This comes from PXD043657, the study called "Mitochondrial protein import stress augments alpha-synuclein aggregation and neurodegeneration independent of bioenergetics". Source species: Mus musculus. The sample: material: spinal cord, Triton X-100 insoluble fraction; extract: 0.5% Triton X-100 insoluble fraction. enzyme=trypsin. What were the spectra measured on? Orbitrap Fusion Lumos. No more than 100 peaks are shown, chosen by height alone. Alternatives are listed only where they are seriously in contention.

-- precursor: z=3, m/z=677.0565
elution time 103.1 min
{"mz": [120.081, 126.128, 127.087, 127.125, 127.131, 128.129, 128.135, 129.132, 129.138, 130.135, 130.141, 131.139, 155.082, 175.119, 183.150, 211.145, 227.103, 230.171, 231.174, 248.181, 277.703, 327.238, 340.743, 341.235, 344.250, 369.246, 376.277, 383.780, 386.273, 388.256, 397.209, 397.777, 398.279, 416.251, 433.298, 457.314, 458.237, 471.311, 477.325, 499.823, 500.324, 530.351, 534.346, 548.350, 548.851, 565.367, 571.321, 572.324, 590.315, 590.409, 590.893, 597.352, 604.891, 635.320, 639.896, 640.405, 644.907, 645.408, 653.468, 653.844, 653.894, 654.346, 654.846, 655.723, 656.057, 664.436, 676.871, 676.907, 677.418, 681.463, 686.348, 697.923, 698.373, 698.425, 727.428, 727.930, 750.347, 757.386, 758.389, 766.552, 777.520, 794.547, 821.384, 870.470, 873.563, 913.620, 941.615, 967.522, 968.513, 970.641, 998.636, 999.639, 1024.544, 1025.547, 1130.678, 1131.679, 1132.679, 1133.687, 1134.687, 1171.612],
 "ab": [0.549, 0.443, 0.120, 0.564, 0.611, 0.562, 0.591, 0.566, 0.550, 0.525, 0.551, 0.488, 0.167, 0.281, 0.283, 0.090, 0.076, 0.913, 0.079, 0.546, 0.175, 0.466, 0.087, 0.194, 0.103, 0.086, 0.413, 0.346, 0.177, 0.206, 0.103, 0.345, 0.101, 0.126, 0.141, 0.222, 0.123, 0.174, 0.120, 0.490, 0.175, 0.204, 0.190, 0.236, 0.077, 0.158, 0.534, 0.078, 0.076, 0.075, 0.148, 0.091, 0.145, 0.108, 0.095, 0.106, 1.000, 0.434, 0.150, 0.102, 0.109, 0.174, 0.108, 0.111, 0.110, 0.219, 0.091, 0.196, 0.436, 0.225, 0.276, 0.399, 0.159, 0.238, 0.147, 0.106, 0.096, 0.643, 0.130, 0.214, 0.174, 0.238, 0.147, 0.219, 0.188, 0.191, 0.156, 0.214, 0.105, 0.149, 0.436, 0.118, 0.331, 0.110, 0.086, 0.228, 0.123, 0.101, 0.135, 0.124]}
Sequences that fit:
1. (tmt)-RPVVLFGPIADIAM(ox)ER (confident)
Chemical formula: C89[13C]4H154N23[15N]O24S; Explained intensity: 65%; Backbone bonds with an ion: 10 of 15; Measured neutral mass: 2028.148 Da
Peak annotations: 120.081 immonium F; 126.128 tag reporter; 127.125 tag reporter; 127.131 tag reporter; 128.129 tag reporter; 128.135 tag reporter; 129.132 tag reporter; 129.138 tag reporter; 130.135 tag reporter; 130.141 tag reporter; 131.139 tag reporter; 175.119 y1; 230.171 whole tag; 231.174 whole tag 13C; 341.235 b4++; 386.273 b1; 397.209 PIAD internal; 397.777 b5++; 398.279 b5++ 13C; 458.237 y4-CH4SO; 471.311 b6++; 499.823 b7++; 500.324 b7++ 13C; 548.350 b8++; 548.851 b8++ 13C; 565.367 b3-NH3; 571.321 y5-CH4SO; 572.324 y5-CH4SO 13C; 604.891 b9++; 635.320 y5; 640.405 b10++; 653.468 a4; 655.723 prec-CH4SO+++; 656.057 prec-CH4SO+++ 13C; 664.436 b4-NH3; 681.463 b4; 686.348 y6-CH4SO; 697.923 b11++; 698.425 b11++ 13C; 750.347 y6; 757.386 y7-CH4SO; 758.389 y7-CH4SO 13C; 766.552 a5; 777.520 b5-NH3; 794.547 b5; 821.384 y7; 870.470 y8-CH4SO; 913.620 a6; 941.615 b6; 967.522 y9-CH4SO; 970.641 a7; 998.636 b7; 999.639 b7 13C; 1024.544 y10-CH4SO; 1025.547 y10-CH4SO 13C; 1171.612 y11-CH4SO